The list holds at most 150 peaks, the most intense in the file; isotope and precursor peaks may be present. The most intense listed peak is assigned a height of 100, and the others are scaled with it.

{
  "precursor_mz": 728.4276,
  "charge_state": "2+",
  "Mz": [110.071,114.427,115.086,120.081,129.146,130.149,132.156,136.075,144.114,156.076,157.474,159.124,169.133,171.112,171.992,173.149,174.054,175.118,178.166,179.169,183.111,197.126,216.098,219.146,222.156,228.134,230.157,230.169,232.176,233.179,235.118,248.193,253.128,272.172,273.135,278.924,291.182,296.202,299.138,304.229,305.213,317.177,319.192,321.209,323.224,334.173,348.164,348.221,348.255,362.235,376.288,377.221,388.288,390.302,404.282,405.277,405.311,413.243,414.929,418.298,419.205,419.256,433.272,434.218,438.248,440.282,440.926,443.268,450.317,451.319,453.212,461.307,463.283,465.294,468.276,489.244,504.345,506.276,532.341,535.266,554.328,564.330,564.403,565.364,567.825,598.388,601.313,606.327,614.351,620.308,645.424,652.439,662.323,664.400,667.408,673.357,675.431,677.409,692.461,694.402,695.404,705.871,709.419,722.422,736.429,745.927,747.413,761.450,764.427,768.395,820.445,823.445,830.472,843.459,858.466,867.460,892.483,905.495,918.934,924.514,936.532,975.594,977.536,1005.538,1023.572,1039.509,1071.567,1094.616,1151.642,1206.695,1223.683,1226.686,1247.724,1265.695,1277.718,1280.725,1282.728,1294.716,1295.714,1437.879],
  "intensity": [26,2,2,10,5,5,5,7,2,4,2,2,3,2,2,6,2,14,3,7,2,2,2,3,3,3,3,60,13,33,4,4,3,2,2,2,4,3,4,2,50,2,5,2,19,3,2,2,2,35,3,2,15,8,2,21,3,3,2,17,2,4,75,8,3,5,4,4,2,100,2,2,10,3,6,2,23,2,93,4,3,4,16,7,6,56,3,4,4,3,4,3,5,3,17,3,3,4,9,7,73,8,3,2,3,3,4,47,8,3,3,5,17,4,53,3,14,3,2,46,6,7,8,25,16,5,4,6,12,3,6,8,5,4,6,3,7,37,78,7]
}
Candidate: [TMTpro]-GAVYYFK[TMTpro] - 99%
PTMs: a TMTpro tag on the N-terminus and a TMTpro tag on K7; Elemental formula: C59[13C]14H108N10[15N]4O16; Precursor mass error: -0.8 ppm; From protein: Sarcoplasmic/endoplasmic reticulum calcium ATPase 3 (Atp2a3, Q64518); Location: 291-297; Taxon: Mus musculus; Stretches of unproven order: none
Fragment assignments: immonium F at 120.08, reporter at 129.15, immonium Y at 136.08, internal-AV at 171.11, cleaved tag at 305.21, internal-AVY at 334.17, b1 at 362.24, a2 at 405.28, b2 at 433.27, y1 at 451.32, a3 at 504.35, b3 at 532.34, y2 at 598.39, a4 at 667.41, b4 at 695.40, y3 at 761.45, a5 at 830.47, b5 at 858.47, y4 at 924.51, a6 at 977.54, b6 at 1005.54, y6 at 1094.62

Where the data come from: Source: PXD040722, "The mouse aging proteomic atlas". The sample derives from Mus musculus. Experimental condition: strain: C57BL/6J; genotype: wild type; mixed in run: ages 6, 15, 24 and 30 months. Digested with trypsin. Which instrument? Orbitrap Fusion Lumos.